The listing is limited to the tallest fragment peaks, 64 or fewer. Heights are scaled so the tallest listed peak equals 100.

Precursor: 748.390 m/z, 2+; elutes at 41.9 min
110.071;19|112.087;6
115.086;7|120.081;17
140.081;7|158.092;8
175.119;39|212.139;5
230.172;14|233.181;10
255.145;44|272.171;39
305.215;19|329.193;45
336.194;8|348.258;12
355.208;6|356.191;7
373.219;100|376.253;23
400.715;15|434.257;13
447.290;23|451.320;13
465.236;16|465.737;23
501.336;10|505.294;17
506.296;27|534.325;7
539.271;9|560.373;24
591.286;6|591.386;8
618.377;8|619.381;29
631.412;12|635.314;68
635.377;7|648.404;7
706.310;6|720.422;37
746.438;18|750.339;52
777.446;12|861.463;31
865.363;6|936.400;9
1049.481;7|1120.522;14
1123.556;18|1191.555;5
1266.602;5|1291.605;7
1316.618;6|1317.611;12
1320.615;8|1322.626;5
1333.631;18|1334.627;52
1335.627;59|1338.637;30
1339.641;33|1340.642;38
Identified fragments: y1 (175.119), y2 (272.171), y3 (373.219), y5 (635.314), y6 (750.339), y7 (865.363), y8 (936.400), y9 (1049.481), y10 (1120.522), b1 (376.253), b2 (447.290), b3 (560.373), b4 (631.412), b5 (746.438), b6 (861.463), b8 (1123.556), y1-NH3 (158.092), y2-NH3 (255.145), y3-H2O (355.208), y3-NH3 (356.191), a1 (348.258), imm R-NH3 (112.087), imm F (120.081), whole tag (305.215)
Peptide call: (tmtpro)-AALADDFDTPR [0.99]
Formula: C59[13C]7H103N15[15N]2O22 | Explained intensity: 48% | Cleavages seen: 9 of 10 | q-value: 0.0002 | Protein match: Probable cysteine--tRNA ligase, mitochondrial (CARS2, Q9HA77) | Protein positions: 408-418 | Taxon: Homo sapiens | Neutral mass: 1494.765 Da

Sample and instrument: The biological material was derived from Homo sapiens. The sample: material: cells. Proteolysis was carried out with trypsin. These are HCD spectra.